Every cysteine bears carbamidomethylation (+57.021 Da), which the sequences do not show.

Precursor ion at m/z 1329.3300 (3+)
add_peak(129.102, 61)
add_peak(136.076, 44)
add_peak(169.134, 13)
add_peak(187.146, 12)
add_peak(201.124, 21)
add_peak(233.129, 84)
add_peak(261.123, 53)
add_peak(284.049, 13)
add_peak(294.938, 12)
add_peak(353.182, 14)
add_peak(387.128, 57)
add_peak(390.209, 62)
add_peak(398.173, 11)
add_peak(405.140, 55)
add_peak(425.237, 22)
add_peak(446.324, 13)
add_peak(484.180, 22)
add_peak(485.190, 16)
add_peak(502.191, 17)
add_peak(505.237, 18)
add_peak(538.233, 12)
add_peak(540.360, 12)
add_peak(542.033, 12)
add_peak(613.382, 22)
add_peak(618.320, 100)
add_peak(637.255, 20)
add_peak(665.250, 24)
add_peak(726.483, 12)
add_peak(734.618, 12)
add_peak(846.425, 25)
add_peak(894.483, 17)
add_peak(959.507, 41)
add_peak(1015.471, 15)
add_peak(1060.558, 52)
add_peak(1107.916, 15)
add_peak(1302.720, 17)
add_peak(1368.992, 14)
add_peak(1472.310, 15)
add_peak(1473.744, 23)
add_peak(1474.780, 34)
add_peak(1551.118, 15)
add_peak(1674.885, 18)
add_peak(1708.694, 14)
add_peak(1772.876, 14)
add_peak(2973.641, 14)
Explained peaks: 136.076 is imm(Y); 390.209 is y3; 505.237 is y4; 618.320 is y5; 846.425 is y7; 959.507 is y8; 1060.558 is y9; 1302.720 is y11; 1473.744 is y13
Candidates:
  (+42.01)-NYSPYYNTIDDLKDQIVDLTVGNNKTLLDIDNTR | 60%

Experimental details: The sample was taken from Homo sapiens. Recorded for this sample: material: peripheral blood mononuclear cells; treatment: inflammatory stimulation plus dexamethasone; extract: cytoplasmic proteins. Protease used: trypsin. These are HCD spectra.